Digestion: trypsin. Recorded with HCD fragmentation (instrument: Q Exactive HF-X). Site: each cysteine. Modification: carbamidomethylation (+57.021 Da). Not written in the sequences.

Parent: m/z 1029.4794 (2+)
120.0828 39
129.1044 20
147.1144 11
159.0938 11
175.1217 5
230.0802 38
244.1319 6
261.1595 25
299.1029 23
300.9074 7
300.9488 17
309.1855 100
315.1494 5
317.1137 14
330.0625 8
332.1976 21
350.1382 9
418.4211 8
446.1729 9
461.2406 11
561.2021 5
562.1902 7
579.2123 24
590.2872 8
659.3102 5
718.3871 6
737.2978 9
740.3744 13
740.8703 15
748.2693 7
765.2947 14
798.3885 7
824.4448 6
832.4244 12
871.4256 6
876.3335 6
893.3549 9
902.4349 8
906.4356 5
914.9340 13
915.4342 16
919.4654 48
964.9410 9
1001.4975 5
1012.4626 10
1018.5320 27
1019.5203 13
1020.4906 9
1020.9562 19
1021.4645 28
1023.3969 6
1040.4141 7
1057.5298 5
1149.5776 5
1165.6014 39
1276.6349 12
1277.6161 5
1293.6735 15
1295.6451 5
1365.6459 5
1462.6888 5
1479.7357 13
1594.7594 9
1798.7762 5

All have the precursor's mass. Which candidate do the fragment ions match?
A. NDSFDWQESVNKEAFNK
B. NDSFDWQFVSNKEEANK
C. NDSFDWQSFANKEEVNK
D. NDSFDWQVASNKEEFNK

Result: B, NDSFDWQFVSNKEEANK.

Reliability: 0.99
Marked peaks:
ion	m/z
y8+	919.47
y10+	1165.60
F immonium	120.08
b2+	230.08
prec-NH3++ 13C	1021.46
y9+	1018.53
y2+	261.16
b5+	579.21
b3-H2O+	299.10
y3+	332.20
y1-H2O+	129.10
prec-NH3++	1020.96
y15++ 13C	915.43
y11+	1293.67
y12++ 13C	740.87
b6+	765.29
b3+	317.11
y12++	740.37
y15++	914.93
y12+	1479.74
y11-NH3+	1276.63
y7+	832.42
y4+	461.24
y1+	147.11
W immonium	159.09
DSF internal	350.14
b4-H2O+	446.17
y13+	1594.76
a6+	737.30
b7+	893.35
y5+	590.29
y8-NH3+	902.43
b6-NH3+	748.27
b5-NH3+	562.19
y6+	718.39
b8-NH3+	1023.40
y2-NH3+	244.13
y14++	871.43
b7-NH3+	876.33
y9-NH3+	1001.50
WQ internal	315.15
y15-NH3++	906.44
b5-H2O+	561.20